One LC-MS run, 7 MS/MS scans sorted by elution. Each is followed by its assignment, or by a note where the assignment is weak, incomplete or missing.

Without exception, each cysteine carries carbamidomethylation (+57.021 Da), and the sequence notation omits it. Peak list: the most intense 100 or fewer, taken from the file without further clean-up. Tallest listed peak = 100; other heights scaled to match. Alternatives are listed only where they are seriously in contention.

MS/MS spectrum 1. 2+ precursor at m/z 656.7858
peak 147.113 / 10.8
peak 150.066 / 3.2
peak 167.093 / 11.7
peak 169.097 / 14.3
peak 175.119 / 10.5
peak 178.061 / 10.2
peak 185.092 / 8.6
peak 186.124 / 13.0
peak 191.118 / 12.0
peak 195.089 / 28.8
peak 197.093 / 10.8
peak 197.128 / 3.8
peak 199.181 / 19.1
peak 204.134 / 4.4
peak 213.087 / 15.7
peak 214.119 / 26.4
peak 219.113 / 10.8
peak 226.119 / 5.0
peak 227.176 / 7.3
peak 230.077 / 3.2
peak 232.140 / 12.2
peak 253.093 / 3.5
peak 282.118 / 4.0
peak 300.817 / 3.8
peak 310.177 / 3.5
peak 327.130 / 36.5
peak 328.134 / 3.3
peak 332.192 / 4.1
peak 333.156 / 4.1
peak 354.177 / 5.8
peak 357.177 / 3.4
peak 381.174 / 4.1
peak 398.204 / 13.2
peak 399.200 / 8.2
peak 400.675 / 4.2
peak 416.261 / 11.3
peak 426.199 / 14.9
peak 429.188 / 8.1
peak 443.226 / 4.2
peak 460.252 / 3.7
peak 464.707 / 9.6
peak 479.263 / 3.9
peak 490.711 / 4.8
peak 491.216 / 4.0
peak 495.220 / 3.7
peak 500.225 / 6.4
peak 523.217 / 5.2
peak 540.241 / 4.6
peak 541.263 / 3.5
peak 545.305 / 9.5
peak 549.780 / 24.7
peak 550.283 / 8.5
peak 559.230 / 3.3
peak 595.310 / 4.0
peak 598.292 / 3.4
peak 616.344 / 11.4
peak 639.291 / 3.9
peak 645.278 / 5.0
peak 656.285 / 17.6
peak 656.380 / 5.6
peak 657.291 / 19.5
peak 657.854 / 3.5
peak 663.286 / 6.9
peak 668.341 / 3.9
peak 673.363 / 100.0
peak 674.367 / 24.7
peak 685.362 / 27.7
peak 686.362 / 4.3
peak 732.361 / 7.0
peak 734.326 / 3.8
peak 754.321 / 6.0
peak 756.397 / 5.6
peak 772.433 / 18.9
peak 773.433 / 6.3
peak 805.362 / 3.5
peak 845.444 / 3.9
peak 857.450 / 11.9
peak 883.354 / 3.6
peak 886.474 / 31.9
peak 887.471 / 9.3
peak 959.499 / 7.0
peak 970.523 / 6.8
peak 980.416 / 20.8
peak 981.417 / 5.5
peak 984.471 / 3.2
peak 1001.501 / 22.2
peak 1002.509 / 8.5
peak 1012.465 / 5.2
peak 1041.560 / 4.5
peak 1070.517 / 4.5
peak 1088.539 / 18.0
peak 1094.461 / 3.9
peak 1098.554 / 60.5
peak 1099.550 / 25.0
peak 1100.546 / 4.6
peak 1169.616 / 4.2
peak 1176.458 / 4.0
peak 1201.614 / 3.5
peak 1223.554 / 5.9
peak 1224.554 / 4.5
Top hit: FANPEDCAGFGK
P(correct): 0.90
Modified residues: only the fixed ones; Calculated mass: 1311.5554 Da; Mass error: +1.3 ppm; Backbone bonds with an ion: 8 of 11; Species: Rattus norvegicus; Specificity: one end was not made by the enzyme
What each peak is:
147.113,y1
204.134,y2
479.263,y5
639.291,y6
754.321,y7
883.354,y8
980.416,y9
490.711,y9²⁺
1094.461,y10
219.113,b2
333.156,b3
186.124,y2-H2O
191.118,a2
491.216,y9²⁺+i
981.417,y9+i

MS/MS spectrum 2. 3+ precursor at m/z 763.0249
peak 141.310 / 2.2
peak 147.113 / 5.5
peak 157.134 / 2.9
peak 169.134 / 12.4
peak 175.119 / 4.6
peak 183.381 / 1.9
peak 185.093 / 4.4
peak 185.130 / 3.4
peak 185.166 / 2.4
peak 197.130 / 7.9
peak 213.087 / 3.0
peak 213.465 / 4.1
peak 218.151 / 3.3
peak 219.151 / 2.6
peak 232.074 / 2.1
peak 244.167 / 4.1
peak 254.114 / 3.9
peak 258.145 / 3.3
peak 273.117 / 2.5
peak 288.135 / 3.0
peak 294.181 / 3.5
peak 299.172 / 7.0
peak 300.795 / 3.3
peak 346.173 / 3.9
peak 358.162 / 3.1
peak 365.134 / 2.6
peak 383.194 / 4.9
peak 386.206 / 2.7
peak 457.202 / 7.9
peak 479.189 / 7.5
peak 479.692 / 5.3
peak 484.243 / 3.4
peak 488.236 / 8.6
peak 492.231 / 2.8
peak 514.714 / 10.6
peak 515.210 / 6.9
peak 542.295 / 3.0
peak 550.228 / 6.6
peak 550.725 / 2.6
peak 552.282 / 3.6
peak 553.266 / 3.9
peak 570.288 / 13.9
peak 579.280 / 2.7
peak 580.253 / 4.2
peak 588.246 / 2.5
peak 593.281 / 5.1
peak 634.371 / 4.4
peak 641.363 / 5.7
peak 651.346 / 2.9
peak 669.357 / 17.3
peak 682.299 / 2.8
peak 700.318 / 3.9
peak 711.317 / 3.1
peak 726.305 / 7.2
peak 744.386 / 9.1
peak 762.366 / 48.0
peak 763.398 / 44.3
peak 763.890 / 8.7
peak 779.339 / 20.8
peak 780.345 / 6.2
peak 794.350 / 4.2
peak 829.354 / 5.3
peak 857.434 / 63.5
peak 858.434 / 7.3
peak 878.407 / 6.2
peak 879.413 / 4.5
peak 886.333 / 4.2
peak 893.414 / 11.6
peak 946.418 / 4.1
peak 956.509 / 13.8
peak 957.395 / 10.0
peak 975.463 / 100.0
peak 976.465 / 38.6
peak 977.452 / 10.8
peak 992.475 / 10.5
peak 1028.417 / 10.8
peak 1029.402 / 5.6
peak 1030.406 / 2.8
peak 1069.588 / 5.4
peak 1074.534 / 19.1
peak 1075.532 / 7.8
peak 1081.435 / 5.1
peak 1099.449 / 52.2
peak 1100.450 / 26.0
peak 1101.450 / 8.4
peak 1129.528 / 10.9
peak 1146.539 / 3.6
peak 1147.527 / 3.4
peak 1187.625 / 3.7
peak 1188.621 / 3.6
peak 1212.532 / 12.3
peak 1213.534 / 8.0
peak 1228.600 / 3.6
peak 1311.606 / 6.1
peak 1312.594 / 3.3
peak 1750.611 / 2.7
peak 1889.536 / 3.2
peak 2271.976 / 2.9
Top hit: EAEHSTACAAAIVPVGETSEEK picked at isotope +1
P(correct): 0.99
Modified residues: only the fixed ones; Calculated mass: 2285.0482 Da; Backbone bonds with an ion: 12 of 21; Species: Rattus norvegicus
What each peak is:
147.113,y1
492.231,y4
593.281,y5
779.339,y7
878.407,y8
975.463,y9
488.236,y9²⁺
1074.534,y10
1187.625,y11
726.305,b7
886.333,b8
479.189,b9²⁺
1028.417,b10
514.714,b10²⁺
1099.449,b11
550.228,b11²⁺
1212.532,b12
1311.606,b13
258.145,y2-H2O
288.135,y5-H2O²⁺
1081.435,b11-H2O
157.134,internal AI-CO
169.134,internal VP-CO
185.130,internal AI
197.130,internal VP
232.074,internal AC
383.194,internal PVGE
484.243,internal PVGET
479.692,b9²⁺+i
550.725,b11²⁺+i
780.345,y7+i
879.413,y8+i
976.465,y9+i
1075.532,y10+i
1100.450,b11+i
1101.450,b11+2i
1188.621,y11+i
1213.534,b12+i

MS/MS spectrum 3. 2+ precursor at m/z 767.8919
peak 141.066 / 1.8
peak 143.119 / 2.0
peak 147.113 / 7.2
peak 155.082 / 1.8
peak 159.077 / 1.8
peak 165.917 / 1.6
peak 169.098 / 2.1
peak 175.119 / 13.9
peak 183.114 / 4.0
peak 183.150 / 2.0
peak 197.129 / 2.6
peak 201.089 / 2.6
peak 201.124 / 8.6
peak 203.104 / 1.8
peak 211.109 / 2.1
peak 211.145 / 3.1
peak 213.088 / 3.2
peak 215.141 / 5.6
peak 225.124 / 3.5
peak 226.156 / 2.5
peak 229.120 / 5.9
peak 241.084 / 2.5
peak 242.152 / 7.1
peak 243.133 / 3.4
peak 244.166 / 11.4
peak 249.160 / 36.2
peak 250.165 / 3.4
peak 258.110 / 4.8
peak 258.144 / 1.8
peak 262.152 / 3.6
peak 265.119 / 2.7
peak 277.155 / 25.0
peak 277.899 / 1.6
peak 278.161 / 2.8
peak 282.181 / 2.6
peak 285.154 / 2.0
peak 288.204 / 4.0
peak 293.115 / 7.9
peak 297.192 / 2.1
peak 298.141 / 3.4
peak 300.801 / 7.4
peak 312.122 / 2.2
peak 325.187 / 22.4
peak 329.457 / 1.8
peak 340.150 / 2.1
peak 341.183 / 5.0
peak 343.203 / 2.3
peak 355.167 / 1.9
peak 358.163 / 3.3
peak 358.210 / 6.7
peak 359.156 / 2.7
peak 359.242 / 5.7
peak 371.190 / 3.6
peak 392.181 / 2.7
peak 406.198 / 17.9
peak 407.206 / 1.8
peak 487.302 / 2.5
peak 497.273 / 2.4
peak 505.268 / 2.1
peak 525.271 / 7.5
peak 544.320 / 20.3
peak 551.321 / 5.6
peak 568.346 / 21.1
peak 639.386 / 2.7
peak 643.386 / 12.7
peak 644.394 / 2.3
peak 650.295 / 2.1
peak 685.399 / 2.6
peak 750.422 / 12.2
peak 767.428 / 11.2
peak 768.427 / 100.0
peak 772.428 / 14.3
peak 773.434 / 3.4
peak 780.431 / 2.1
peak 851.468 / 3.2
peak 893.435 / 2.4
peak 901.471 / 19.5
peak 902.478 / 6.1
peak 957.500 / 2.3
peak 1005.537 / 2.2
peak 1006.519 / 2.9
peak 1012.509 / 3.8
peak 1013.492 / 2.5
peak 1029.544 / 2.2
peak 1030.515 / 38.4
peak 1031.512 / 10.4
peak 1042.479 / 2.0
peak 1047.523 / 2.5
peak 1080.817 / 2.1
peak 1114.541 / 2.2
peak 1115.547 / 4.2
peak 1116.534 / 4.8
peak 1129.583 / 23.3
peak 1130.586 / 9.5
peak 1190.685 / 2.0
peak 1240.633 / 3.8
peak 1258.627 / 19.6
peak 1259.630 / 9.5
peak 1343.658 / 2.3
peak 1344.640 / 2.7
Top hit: LYEVEEEVGQAIR
P(correct): 0.99
Modified residues: none; Calculated mass: 1533.7675 Da; Mass error: +1.1 ppm; Backbone bonds with an ion: 11 of 12; Species: Rattus norvegicus; Specificity: one end was not made by the enzyme
What each peak is:
175.119,y1
288.204,y2
359.242,y3
487.302,y4
544.320,y5
643.386,y6
772.428,y7
901.471,y8
1030.515,y9
1129.583,y10
1258.627,y11
277.155,b2
406.198,b3
505.268,b4
1012.509,y9-H2O
1013.492,y9-NH3
1240.633,y11-H2O
249.160,a2
201.124,internal EV-CO
211.109,internal EV-H2O
229.120,internal EV
265.119,internal YE-CO
285.154,internal VGQ
293.115,internal YE
340.150,internal EVE-H2O
358.163,internal EVE
392.181,internal YEV
250.165,a2+i
278.161,b2+i
644.394,y6+i
773.434,y7+i
902.478,y8+i
1031.512,y9+i
1130.586,y10+i
1259.630,y11+i

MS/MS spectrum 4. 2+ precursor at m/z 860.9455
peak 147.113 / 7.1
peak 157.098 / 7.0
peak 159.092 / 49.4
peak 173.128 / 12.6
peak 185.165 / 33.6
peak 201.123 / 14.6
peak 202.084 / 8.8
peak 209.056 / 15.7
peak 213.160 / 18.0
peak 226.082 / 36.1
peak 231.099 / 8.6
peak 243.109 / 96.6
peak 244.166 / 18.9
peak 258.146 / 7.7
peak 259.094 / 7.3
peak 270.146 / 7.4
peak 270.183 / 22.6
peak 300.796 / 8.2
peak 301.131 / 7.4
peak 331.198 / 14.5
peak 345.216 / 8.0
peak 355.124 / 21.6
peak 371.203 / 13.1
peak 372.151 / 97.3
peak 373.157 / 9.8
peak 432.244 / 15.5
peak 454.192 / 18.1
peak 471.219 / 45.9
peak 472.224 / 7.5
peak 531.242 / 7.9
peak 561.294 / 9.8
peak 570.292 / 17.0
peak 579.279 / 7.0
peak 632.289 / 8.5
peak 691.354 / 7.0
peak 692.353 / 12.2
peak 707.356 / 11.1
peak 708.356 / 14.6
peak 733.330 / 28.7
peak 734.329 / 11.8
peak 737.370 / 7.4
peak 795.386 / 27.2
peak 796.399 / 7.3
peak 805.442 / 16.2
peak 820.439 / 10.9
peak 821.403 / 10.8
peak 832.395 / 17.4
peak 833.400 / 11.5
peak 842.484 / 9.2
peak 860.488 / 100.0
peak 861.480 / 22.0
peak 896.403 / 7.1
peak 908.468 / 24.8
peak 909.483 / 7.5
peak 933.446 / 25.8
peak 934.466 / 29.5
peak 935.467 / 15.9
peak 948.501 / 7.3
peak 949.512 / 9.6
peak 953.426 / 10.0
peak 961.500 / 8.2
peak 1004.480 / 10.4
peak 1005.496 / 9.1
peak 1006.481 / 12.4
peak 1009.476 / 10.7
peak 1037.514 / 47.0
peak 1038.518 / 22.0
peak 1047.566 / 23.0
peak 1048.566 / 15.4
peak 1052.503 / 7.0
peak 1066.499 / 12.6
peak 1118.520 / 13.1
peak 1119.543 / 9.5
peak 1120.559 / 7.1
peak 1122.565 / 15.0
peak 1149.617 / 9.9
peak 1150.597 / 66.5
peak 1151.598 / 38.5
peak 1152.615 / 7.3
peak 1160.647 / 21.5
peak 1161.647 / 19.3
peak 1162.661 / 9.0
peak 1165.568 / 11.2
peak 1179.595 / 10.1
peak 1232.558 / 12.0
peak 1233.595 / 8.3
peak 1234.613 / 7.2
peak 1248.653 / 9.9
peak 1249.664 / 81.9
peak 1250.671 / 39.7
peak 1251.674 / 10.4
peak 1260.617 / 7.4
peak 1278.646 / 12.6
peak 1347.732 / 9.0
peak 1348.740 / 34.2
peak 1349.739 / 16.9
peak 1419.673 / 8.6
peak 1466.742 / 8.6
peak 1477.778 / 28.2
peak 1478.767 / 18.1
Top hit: NQEVVIEISFETSPK picked at isotope +1
P(correct): 0.99
Modified residues: none; Calculated mass: 1718.8727 Da; Backbone bonds with an ion: 13 of 14; Species: Rattus norvegicus
What each peak is:
147.113,y1
244.166,y2
331.198,y3
432.244,y4
561.294,y5
708.356,y6
795.386,y7
908.468,y8
1037.514,y9
1150.597,y10
1249.664,y11
1348.740,y12
1477.778,y13
243.109,b2
372.151,b3
471.219,b4
570.292,b5
226.082,b2-NH3
355.124,b3-NH3
454.192,b4-NH3
173.128,internal IS-CO
185.165,internal VI-CO
201.123,internal IS
213.160,internal VI
231.099,internal ET
373.157,b3+i
472.224,b4+i
1038.518,y9+i
1151.598,y10+i
1250.671,y11+i
1251.674,y11+2i
1349.739,y12+i

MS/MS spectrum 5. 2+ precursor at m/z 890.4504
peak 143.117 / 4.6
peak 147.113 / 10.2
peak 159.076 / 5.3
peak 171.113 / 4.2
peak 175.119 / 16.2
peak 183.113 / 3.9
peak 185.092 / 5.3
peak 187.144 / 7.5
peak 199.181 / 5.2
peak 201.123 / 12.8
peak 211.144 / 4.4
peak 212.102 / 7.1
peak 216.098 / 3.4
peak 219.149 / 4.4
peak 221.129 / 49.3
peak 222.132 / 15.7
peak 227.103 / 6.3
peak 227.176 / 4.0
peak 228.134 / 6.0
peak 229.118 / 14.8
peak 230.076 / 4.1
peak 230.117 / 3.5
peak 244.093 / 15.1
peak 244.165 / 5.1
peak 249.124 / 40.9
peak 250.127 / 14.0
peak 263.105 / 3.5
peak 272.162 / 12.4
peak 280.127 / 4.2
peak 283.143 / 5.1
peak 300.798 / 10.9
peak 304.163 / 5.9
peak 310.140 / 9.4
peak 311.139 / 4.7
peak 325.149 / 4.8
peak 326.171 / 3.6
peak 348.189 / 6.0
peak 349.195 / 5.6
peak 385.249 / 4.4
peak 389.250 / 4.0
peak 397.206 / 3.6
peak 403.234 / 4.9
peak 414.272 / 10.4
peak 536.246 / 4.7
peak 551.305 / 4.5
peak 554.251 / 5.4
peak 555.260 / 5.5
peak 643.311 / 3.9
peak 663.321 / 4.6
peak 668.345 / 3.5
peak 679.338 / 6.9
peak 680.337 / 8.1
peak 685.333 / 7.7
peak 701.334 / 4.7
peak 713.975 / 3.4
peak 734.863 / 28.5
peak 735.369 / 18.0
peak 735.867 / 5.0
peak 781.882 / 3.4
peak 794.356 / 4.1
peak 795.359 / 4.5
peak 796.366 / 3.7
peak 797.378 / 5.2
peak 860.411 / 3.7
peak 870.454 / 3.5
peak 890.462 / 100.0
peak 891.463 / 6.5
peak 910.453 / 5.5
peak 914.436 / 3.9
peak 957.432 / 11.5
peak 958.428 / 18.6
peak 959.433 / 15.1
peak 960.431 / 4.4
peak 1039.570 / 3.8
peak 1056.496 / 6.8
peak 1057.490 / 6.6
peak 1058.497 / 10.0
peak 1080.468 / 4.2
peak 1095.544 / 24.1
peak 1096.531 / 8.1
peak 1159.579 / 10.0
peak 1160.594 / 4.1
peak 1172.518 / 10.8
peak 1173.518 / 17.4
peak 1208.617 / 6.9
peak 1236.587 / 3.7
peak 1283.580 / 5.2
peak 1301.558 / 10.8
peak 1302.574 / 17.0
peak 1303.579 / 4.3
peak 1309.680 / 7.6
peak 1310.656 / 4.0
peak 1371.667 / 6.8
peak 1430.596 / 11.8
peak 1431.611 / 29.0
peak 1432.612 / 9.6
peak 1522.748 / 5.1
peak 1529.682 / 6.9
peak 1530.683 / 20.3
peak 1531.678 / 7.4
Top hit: ENVQTIGQIELCFTK
P(correct): 0.90
Modified residues: only the fixed ones; Calculated mass: 1778.8873 Da; Mass error: -0.6 ppm; Backbone bonds with an ion: 9 of 14; Specificity: one end was not made by the enzyme
What each peak is:
147.113,y1
555.260,y4
668.345,y5
797.378,y6
910.453,y7
1095.544,y9
1208.617,y10
1309.680,y11
244.093,b2
325.149,b3-H2O
554.251,b5-H2O
216.098,a2

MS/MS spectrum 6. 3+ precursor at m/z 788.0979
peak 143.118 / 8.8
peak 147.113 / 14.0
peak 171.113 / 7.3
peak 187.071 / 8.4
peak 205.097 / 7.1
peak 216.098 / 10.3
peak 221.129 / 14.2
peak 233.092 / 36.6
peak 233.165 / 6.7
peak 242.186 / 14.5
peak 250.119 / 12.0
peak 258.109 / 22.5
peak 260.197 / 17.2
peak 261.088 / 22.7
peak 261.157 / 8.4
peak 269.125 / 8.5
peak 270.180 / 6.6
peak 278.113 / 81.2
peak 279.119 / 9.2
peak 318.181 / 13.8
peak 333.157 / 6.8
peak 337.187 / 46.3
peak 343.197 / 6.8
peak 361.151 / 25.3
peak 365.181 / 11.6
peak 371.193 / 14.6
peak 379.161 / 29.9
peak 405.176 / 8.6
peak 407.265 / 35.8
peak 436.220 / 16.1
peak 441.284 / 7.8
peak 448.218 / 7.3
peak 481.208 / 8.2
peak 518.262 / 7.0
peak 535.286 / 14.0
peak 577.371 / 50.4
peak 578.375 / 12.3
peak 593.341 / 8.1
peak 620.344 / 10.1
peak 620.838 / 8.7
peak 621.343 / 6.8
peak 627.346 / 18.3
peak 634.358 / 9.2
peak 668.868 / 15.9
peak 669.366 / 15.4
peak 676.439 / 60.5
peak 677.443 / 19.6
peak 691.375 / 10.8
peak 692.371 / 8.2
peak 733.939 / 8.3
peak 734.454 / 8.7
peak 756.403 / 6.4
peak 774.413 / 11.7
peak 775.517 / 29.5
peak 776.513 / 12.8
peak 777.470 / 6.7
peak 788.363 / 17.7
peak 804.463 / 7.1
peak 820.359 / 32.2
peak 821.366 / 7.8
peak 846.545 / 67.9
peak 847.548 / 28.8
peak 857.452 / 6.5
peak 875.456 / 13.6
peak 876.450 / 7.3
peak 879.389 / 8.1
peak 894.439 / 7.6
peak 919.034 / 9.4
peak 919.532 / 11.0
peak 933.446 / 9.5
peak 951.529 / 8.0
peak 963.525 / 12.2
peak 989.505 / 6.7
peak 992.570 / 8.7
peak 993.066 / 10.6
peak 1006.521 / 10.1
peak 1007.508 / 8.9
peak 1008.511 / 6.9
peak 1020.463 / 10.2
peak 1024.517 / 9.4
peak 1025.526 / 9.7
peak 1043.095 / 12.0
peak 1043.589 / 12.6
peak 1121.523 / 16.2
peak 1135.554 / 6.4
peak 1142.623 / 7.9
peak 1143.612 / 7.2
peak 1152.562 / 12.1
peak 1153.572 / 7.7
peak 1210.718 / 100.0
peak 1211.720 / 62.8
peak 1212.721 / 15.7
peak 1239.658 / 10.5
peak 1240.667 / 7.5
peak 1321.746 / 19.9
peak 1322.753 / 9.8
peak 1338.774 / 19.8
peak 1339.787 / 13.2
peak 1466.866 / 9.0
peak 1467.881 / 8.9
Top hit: YNTFGEALKQPD(-18.01)GIAVVGIFLK
P(correct): 0.85
Modified residues: dehydration on D12; Calculated mass: 2361.2733 Da; Mass error: -0.6 ppm; Backbone bonds with an ion: 12 of 21; Species: Rattus norvegicus
What each peak is:
147.113,y1
260.197,y2
407.265,y3
577.371,y5
676.439,y6
846.545,y8
1210.718,y12
1338.774,y13
1466.866,y14
733.939,y14²⁺
919.034,y18²⁺
992.570,y19²⁺
1043.095,y20²⁺
278.113,b2
379.161,b3
1024.517,b9
1152.562,b10
242.186,y2-H2O
1321.746,y13-NH3
261.088,b2-NH3
361.151,b3-H2O
879.389,b8-NH3
1135.554,b10-NH3
250.119,a2
143.118,internal GI-CO
171.113,internal GI
187.071,internal GE
205.097,internal FG
216.098,internal NT
258.109,internal GEA
270.180,internal AVV
318.181,internal GIF
365.181,internal PD(-18.01)GI
371.193,internal GEAL
405.176,internal FGEA
436.220,internal PD(-18.01)GIA
441.284,internal ALKQ
535.286,internal PD(-18.01)GIAV
279.119,b2+i
578.375,y5+i
677.443,y6+i
847.548,y8+i
919.532,y18²⁺+i
993.066,y19²⁺+i
1025.526,b9+i
1043.589,y20²⁺+i
1153.572,b10+i
1211.720,y12+i
1212.721,y12+2i
1322.753,y13-NH3+i
1339.787,y13+i
1467.881,y14+i

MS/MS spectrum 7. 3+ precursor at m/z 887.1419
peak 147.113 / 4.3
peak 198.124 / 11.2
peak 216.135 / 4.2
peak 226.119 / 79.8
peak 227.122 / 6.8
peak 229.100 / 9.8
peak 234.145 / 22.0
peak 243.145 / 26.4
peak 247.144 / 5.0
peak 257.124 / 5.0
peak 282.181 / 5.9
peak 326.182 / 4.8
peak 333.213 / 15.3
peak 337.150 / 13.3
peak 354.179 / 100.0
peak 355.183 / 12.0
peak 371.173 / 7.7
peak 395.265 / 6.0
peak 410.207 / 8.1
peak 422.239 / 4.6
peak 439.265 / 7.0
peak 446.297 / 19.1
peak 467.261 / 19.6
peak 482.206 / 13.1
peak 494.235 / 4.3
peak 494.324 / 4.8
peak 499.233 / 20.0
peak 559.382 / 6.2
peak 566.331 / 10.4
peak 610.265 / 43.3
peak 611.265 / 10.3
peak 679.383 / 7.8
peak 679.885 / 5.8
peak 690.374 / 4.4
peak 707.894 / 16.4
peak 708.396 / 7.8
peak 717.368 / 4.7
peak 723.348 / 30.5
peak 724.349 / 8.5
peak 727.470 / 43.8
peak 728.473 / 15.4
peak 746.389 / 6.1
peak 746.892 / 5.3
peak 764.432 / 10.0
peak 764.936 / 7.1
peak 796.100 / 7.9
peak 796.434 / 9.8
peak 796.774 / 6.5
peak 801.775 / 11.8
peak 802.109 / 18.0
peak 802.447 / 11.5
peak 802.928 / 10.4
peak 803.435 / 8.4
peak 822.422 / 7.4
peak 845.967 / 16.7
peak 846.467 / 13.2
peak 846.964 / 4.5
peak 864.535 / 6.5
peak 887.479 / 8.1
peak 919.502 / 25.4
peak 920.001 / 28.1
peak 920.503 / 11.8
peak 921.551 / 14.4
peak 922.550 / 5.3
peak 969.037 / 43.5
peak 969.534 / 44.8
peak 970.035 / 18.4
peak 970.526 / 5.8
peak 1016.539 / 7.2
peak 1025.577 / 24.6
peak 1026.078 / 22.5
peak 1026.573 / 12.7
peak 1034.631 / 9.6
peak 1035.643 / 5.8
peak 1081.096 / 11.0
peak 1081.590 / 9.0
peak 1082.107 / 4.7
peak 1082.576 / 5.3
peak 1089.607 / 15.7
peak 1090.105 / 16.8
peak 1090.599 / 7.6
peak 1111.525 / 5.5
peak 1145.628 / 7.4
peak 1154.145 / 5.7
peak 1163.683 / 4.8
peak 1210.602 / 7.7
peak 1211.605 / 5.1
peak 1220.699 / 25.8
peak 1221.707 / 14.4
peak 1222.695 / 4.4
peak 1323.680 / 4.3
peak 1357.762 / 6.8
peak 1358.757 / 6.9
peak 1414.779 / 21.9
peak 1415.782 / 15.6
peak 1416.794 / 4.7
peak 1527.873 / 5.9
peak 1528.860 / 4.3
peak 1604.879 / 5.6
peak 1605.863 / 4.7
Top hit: CLPQQ(-17.03)IVFYIGHGELGHPAILVSK
P(correct): 0.55
Other candidates: CLPQ(-17.03)QIVFYIGHGELGHPAILVSK - 0.20
The site of the modification is ambiguous.
What each peak is for the first candidate:
147.113,y1
234.145,y2
333.213,y3
446.297,y4
559.382,y5
727.470,y7
864.535,y8
921.551,y9
1034.631,y10
1163.683,y11
1220.699,y12
1357.762,y13
679.383,y13²⁺
1414.779,y14
707.894,y14²⁺
1527.873,y15
764.432,y15²⁺
845.967,y16²⁺
919.502,y17²⁺
969.037,y18²⁺
1025.577,y19²⁺
1081.096,y20²⁺
796.100,y22³⁺
371.173,b3
499.233,b4
610.265,b5
723.348,b6
822.422,b7
216.135,y2-H2O
482.206,b4-NH3
198.124,internal PQ-CO
226.119,internal PQ
247.144,internal VF
282.181,internal PAI
337.150,internal PQQ(-17.03)
395.265,internal PAIL
410.207,internal VFY
227.122,internal PQ+i
611.265,b5+i
679.885,y13²⁺+i
708.396,y14²⁺+i
724.349,b6+i
728.473,y7+i
764.936,y15²⁺+i
796.434,y22³⁺+i
796.774,y22³⁺+2i
846.467,y16²⁺+i
846.964,y16²⁺+2i
920.001,y17²⁺+i
920.503,y17²⁺+2i
922.550,y9+i
969.534,y18²⁺+i
970.035,y18²⁺+2i
1026.078,y19²⁺+i
1026.573,y19²⁺+2i
1035.643,y10+i
1081.590,y20²⁺+i
1221.707,y12+i
1358.757,y13+i
1415.782,y14+i
1416.794,y14+2i

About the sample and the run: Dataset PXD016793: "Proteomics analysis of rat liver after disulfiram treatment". The biological source of the sample is Rattus norvegicus. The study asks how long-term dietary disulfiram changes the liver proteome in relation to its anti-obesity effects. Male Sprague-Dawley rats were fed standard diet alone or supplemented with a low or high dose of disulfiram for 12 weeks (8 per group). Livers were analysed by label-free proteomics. Sample conditions: strain: Sprague-Dawley; material: liver; treatment: none (standard diet alone); dose: 0 mg/kg body weight; medium: standard diet; time: 12 weeks. Enzyme used for proteolysis: trypsin. Instrument: Q Exactive (fragmentation by HCD).